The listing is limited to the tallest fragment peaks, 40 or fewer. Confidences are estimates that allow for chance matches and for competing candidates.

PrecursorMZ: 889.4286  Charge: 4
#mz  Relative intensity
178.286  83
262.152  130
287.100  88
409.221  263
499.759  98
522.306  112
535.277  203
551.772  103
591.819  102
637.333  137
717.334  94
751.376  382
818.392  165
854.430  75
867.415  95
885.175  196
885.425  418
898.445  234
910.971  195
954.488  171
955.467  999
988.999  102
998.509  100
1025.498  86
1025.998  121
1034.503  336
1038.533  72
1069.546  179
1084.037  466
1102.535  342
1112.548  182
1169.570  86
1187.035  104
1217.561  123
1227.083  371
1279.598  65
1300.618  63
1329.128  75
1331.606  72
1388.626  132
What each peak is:
- 262.152: y2
- 287.100: internal GND
- 409.221: y3
- 499.759: b9²⁺
- 522.306: y4
- 535.277: b10²⁺
- 551.772: y9²⁺
- 591.819: b11²⁺
- 637.333: y5
- 717.334: b6
- 751.376: y6
- 818.392: b23³⁺
- 854.430: b16²⁺
- 867.415: b24³⁺
- 885.175: parent-NH3⁴⁺
- 885.425: b8
- 898.445: y7
- 910.971: b17²⁺
- 954.488: b18²⁺
- 955.467: y8
- 998.509: b9
- 1025.498: b19-H2O²⁺
- 1025.998: b19-NH3²⁺
- 1034.503: b19²⁺
- 1069.546: b10
- 1084.037: b20²⁺
- 1102.535: y9
- 1112.548: b21²⁺
- 1169.570: b22²⁺
- 1187.035: y21²⁺
- 1217.561: y10
- 1227.083: b23²⁺
- 1300.618: b24²⁺
- 1329.128: b25²⁺
- 1331.606: y11
- 1388.626: y12
Interpretation: ENRPGYPAIAISDVSHISC[Carbamidomethyl]VGNDFGFNDIFSR 99%
Elemental formula: C156H232N44O50S; Cleavages seen: 20 of 31; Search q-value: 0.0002; From protein: Phosphoheptose isomerase (gmhA, P63225); Residues: 72-103; Observed mass: 3553.685 Da

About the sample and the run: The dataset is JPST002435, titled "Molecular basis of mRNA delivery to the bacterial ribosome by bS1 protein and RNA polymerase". The sample comes from Escherichia coli. For digestion, trypsin was used. Tandem mass spectra were obtained on Orbitrap Fusion Lumos by means of HCD fragmentation.